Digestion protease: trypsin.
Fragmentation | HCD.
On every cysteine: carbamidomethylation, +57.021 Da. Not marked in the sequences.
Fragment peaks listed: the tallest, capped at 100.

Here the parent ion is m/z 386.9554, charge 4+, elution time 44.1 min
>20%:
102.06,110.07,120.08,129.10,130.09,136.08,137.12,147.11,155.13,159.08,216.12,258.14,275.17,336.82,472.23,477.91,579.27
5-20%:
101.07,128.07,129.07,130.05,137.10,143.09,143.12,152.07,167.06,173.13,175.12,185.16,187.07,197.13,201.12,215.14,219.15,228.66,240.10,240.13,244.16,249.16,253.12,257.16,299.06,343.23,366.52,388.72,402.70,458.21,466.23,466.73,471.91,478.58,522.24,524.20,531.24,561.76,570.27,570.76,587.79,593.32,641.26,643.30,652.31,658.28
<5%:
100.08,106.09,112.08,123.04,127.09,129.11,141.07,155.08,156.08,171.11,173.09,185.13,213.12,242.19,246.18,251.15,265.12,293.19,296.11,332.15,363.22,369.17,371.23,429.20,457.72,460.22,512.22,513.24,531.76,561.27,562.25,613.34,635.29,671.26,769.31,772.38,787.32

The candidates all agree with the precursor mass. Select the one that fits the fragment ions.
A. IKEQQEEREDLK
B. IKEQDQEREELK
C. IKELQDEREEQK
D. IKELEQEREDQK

D fits best.

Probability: 0.99
Fragment ions: 101.07 -> Q immonium, 102.06 -> E immonium, 129.10 -> y1-H2O, 129.11 -> R immonium, 130.09 -> y1-NH3, 147.11 -> y1, 242.19 -> b2, 257.16 -> y2-H2O, 258.14 -> y2-NH3, 275.17 -> y2, 343.23 -> a3, 371.23 -> b3, 402.70 -> y6²⁺, 457.72 -> y7-H2O²⁺, 458.21 -> y7-NH3²⁺, 466.73 -> y7²⁺, 477.91 -> y11³⁺, 522.24 -> y8-H2O²⁺, 531.24 -> y8²⁺, 579.27 -> y9-NH3²⁺, 587.79 -> y9²⁺, 643.30 -> y10-H2O²⁺, 652.31 -> y10²⁺